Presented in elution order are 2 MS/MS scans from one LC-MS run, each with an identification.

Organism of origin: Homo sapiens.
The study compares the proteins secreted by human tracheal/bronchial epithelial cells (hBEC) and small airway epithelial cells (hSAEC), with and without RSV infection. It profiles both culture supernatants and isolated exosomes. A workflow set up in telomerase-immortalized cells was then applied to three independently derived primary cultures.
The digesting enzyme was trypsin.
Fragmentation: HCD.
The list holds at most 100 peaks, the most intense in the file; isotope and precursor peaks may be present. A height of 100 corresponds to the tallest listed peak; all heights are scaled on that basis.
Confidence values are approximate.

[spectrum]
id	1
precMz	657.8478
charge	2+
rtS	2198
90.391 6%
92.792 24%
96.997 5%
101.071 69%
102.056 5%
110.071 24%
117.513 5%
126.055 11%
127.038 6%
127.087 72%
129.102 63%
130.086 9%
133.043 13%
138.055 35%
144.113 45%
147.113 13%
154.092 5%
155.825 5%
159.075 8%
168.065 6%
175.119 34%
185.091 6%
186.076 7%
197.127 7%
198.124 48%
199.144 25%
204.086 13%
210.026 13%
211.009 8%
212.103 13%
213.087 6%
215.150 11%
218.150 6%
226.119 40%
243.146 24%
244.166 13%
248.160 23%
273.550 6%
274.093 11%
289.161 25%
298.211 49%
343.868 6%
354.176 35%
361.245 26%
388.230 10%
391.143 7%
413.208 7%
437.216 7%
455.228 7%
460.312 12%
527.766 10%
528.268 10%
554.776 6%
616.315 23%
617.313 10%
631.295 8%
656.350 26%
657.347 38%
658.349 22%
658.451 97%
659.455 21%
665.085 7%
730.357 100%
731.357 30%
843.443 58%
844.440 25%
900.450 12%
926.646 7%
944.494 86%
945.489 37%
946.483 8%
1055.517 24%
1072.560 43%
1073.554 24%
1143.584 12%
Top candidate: (+43.01)-KAQTLNNNVNR (99%)
Mods: carbamylation on the N-terminus
Molecular formula: C52H91N21O19
Stretches of unproven order: none
Peak annotations: 101.071 = immonium Q | 144.113 = a_1 | 175.119 = y_1 | 215.150 = a_2 | 226.119 = b_2-NH3 | 243.146 = b_2 | 289.161 = y_2 | 354.176 = b_3-NH3 | 388.230 = y_3 | 455.228 = b_4-NH3 | 527.766 = y_9-H2O++ | 528.268 = y_9-H2O++ 13C | 616.315 = y_5 | 617.313 = y_5 13C | 730.357 = y_6 | 731.357 = y_6 13C | 843.443 = y_7 | 844.440 = y_7 13C | 944.494 = y_8 | 945.489 = y_8 13C | 1055.517 = y_9-NH3 | 1072.560 = y_9 | 1073.554 = y_9 13C | 1143.584 = y_10

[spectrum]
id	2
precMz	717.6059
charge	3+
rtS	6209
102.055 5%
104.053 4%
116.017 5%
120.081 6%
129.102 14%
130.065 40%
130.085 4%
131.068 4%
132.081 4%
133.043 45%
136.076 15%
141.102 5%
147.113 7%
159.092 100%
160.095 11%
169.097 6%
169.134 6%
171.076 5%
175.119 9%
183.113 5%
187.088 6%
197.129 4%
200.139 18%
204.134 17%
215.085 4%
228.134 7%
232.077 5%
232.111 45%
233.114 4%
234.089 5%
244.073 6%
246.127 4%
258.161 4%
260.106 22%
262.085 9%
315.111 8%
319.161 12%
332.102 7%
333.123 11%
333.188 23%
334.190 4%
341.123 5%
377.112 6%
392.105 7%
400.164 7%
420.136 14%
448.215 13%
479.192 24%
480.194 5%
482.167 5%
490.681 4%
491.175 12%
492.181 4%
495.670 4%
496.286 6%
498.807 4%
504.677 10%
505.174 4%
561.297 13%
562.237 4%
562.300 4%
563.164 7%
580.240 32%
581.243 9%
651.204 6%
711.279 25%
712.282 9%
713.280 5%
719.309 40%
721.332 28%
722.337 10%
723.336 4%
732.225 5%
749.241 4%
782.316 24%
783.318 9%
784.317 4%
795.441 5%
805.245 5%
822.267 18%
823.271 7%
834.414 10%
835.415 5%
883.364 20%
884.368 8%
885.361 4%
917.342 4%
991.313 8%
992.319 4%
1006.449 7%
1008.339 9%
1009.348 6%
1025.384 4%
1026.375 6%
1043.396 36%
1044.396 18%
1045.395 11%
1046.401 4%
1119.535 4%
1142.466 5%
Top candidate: C(+57.02)VC(+57.02)AC(+57.02)GNWVC(+57.02)TAMTC(+57.02)DGK at M+1 (90%)
Mods: carbamidomethylation on C1, carbamidomethylation on C3, carbamidomethylation on C5, carbamidomethylation on C10 and carbamidomethylation on C15
Molecular formula: C83H132N26O29S6
Stretches of unproven order: C1-V2, G6-N7
Peak annotations: 104.053 = immonium M | 129.102 = y_1-H2O | 130.085 = y_1-NH3 | 133.043 = a_1 | 147.113 = y_1 | 159.092 = immonium W | 160.095 = immonium W 13C | 204.134 = y_2 | 232.111 = a_2 | 233.114 = a_2 13C | 234.089 = internal C(+57.02)T-CO | 244.073 = internal C(+57.02)T-H2O | 260.106 = b_2 | 262.085 = internal C(+57.02)T | 315.111 = internal C(+57.02)TA-H2O | 319.161 = y_3 | 332.102 = internal C(+57.02)GN | 333.123 = internal C(+57.02)TA | 377.112 = internal TC(+57.02)D | 392.105 = internal C(+57.02)AC(+57.02) | 420.136 = b_3 | 479.192 = y_4 | 480.194 = y_4 13C | 491.175 = b_4 | 492.181 = b_4 13C | 580.240 = y_5 | 581.243 = y_5 13C | 651.204 = b_5 | 711.279 = y_6 | 712.282 = y_6 13C | 713.280 = y_6 13C2 | 782.316 = y_7 | 783.318 = y_7 13C | 784.317 = y_7 13C2 | 805.245 = b_7-NH3 | 822.267 = b_7 | 823.271 = b_7 13C | 883.364 = y_8 | 884.368 = y_8 13C | 991.313 = b_8-NH3 | 992.319 = b_8-NH3 13C | 1008.339 = b_8 | 1009.348 = b_8 13C | 1025.384 = y_9-H2O | 1026.375 = y_9-NH3 | 1043.396 = y_9 | 1044.396 = y_9 13C | 1045.395 = y_9 13C2 | 1046.401 = y_9 13C3 | 1142.466 = y_10